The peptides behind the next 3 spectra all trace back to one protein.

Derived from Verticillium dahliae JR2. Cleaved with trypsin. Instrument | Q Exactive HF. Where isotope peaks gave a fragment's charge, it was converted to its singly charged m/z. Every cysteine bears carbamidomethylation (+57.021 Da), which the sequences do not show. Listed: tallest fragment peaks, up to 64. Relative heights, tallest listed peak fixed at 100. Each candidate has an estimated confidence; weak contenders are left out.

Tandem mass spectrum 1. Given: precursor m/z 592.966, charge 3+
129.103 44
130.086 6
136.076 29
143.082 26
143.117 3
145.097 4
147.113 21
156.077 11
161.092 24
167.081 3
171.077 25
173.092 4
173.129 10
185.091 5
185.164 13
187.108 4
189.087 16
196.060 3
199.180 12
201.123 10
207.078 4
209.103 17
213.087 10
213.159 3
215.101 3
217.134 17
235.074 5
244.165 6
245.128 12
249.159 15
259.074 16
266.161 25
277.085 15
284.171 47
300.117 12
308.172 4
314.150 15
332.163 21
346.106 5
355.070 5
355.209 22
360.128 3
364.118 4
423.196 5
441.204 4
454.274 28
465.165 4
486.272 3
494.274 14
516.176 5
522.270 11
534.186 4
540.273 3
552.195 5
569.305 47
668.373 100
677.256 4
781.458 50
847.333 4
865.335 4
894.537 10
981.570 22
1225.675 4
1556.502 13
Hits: {"STEM[Oxidation]SPFSLIVDVAHK": "99%"}
Marked peaks: 147.113 y1, 284.171 y2, 355.209 y3, 454.274 y4, 569.305 y5, 668.373 y6, 781.458 y7, 894.537 y8, 981.570 y9, 1225.675 y11, 189.087 b2, 465.165 b4, 552.195 b5, 129.103 y1-18, 130.086 y1-17, 266.161 y2-18, 171.077 b2-18, 300.117 b3-18, 534.186 b5-18, 865.335 b8-18, 161.092 a2, 167.081 SP-18 internal, 173.129 SL-28 internal, 185.091 SP internal, 185.164 IV-28 internal, 187.108 VD-28 internal, 201.123 SL internal, 207.078 M[Oxidation]S-28 internal, 209.103 AH internal, 213.159 IV internal, 215.101 VD internal, 217.134 PF-28 internal, 235.074 M[Oxidation]S internal, 245.128 PF internal, 259.074 EM[Oxidation]-18 internal, 277.085 EM[Oxidation] internal, 308.172 VAH internal, 314.150 SPF-18 internal, 332.163 SPF internal, 346.106 EM[Oxidation]S-18 internal, 364.118 EM[Oxidation]S internal, 423.196 DVAH internal

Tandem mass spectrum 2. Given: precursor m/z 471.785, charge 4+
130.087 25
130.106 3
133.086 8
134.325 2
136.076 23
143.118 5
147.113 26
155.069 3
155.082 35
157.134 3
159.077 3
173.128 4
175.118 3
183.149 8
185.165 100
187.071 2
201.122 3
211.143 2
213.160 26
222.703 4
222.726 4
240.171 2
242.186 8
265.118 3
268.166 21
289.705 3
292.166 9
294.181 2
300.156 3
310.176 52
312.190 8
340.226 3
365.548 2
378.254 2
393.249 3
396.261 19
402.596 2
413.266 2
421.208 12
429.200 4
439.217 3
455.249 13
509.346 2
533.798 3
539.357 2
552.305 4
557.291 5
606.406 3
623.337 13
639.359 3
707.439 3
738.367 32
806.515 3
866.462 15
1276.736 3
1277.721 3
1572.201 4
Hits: {"VLPGLKPLTVKDALEYK": "99%"}
Marked peaks: 147.113 y1, 310.176 y2, 439.217 y3, 552.305 y4, 623.337 y5, 738.367 y6, 866.462 y7, 533.798 y9^2+, 1276.736 y11, 213.160 b2, 130.087 y1-17, 292.166 y2-18, 421.208 y3-18, 185.165 a2, 155.082 PG internal, 159.077 DA-28 internal, 173.128 TV-28 internal, 183.149 LP-28 internal, 187.071 DA internal, 201.122 TV internal, 211.143 LP internal, 242.186 LK internal, 268.166 LPG internal, 294.181 PLT-18 internal, 300.156 DAL internal, 312.190 PLT internal, 396.261 PGLK internal, 429.200 DALE internal, 539.357 PLTVK internal, 136.076 Imm-Y

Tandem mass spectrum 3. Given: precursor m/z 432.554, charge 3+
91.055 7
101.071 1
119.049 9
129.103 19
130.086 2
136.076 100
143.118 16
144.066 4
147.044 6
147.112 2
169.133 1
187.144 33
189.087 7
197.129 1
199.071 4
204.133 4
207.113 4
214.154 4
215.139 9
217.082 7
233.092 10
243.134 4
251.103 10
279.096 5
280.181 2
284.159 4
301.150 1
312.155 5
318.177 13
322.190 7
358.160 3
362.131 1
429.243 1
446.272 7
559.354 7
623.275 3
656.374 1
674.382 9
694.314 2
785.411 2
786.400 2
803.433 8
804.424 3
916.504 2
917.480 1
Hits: {"YDTLEDLKNGK": "99%"}
Marked peaks: 147.112 y1, 204.133 y2, 318.177 y3, 446.272 y4, 559.354 y5, 280.181 y5^2+, 674.382 y6, 803.433 y7, 916.504 y8, 279.096 b2, 129.103 y1-18, 130.086 y1-17, 301.150 y3-17, 429.243 y4-17, 656.374 y6-18, 785.411 y7-18, 786.400 y7-17, 362.131 b3-18, 251.103 a2, 187.144 TL-28 internal, 189.087 DT-28 internal, 197.129 TL-18 internal, 199.071 DT-18 internal, 215.139 TL internal, 217.082 DT internal, 243.134 LE internal, 358.160 LED internal, 136.076 Imm-Y

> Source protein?
NmrA-like domain-containing protein (BJF96_g10301, A0AA44W7I1).

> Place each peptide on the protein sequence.
STEMSPFSLIVDVAHK (153-168), YDTLEDLKNGK (233-243), VLPGLKPLTVKDALEYK (285-301).

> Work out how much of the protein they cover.
15% coverage, from 44 of 301 residues.